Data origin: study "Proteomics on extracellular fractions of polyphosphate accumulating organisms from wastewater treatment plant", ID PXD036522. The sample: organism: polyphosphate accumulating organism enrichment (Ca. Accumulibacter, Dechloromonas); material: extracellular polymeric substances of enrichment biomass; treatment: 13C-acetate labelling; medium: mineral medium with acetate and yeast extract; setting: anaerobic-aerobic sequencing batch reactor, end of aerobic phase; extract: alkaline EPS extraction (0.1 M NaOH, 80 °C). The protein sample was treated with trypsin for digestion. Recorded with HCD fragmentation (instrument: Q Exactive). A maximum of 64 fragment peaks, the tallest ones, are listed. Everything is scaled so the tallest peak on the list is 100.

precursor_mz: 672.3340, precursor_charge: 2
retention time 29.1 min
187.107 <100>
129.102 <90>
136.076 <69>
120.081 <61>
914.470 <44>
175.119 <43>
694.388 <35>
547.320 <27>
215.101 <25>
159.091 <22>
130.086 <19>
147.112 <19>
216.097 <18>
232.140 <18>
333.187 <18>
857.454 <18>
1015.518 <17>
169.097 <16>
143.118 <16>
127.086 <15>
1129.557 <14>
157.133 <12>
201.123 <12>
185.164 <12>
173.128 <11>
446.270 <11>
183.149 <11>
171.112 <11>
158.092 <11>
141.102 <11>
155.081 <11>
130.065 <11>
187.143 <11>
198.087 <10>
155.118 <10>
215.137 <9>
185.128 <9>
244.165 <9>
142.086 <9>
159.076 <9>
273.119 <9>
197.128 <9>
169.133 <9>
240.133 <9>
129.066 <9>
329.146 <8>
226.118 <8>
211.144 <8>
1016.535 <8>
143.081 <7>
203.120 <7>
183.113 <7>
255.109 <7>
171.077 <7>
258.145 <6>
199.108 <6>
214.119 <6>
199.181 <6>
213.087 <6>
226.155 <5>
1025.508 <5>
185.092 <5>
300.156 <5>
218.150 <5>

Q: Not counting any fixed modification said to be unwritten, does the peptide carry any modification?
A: No modification to report.

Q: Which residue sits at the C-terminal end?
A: Arginine (R).

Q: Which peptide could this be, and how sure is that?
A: {"DVNTGYFTITGR": "confident, 99%"}

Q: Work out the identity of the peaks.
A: 120.081 (imm. F), 136.076 (imm. Y), 158.092 (y(1)-NH3), 159.076 (int(TG)), 175.119 (y(1)), 187.107 (a(2)), 187.143 (int(TI-CO)), 197.128 (int(TI-H2O)), 198.087 (int(NT-H2O)), 214.119 (int(VN)), 215.101 (b(2)), 215.137 (int(TI)), 216.097 (int(NT)), 232.140 (y(2)), 255.109 (int(NTG-H2O)), 273.119 (int(NTG)), 329.146 (b(3)), 333.187 (y(3)), 446.270 (y(4)), 547.320 (y(5)), 694.388 (y(6)), 857.454 (y(7)), 914.470 (y(8)), 1015.518 (y(9)), 1129.557 (y(10))

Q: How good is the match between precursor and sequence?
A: The expected m/z is 672.3331, making the error +1.3 ppm.

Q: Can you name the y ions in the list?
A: y1, y2, y3, y4, y5, y6, y7, y8, y9 and y10.